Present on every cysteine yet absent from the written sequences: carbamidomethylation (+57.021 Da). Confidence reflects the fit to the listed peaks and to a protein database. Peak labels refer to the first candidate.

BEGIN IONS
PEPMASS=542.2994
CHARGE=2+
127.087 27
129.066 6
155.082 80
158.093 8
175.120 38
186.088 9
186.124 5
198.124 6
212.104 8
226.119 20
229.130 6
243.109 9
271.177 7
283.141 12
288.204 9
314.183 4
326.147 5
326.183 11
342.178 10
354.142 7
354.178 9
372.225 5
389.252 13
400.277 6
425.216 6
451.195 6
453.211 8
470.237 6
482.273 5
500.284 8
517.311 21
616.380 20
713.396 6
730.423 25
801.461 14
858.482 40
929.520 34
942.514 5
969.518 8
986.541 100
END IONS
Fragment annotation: -
Potential peptides: none found
Observed mass: 1082.584 Da

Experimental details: Sample organism: Mus musculus. Experimental condition: strain: C57BL/6J; material: pancreatic islets.